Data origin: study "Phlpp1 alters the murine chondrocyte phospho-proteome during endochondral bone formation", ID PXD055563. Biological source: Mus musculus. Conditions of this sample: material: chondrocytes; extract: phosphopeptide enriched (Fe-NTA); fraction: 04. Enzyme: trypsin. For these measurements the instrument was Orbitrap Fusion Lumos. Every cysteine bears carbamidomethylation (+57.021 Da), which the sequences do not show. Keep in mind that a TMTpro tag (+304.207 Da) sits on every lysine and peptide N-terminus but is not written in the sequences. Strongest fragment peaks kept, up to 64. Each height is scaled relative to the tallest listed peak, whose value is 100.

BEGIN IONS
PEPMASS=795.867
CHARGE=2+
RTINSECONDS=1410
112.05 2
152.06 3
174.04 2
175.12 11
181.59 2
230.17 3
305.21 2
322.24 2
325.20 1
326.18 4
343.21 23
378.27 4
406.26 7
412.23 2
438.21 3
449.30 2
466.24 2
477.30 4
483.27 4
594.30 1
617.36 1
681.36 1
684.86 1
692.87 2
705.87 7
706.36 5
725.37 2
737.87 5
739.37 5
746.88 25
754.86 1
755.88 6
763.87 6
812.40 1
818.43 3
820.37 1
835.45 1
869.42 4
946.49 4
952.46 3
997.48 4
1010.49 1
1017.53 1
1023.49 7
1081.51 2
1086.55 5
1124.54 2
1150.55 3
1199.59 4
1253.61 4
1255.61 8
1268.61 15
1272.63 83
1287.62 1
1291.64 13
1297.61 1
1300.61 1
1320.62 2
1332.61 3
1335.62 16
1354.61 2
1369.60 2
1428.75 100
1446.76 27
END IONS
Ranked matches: {"TAM(ox)GSNQAS(ph)PAR": "99%"}
Calculated mass: 1589.7194 Da | Bond coverage: 6 of 11 | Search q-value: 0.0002 | From protein: Protein Niban 1 (Niban1, Q3UW53) | Protein positions: 587-598 | Species: Mus musculus | Measured neutral mass: 1589.719 Da
Assignments: [(175.12, "y1"), (305.21, "tag ion"), (325.20, "y3-H2O"), (326.18, "y3-NH3"), (343.21, "y3"), (378.27, "a1"), (406.26, "b1"), (412.23, "y4-H3PO4"), (449.30, "a2"), (477.30, "b2"), (483.27, "y5-H3PO4"), (617.36, "b4-CH4SO"), (681.36, "b4"), (725.37, "y7-H3PO4"), (746.88, "p-H3PO4^2"), (763.87, "p-CH4SO^2"), (812.40, "y8-H3PO4"), (818.43, "b6-CH4SO"), (869.42, "y9-H3PO4"), (946.49, "b7-CH4SO"), (1010.49, "b7"), (1017.53, "b8-CH4SO"), (1150.55, "b9-H3PO4")]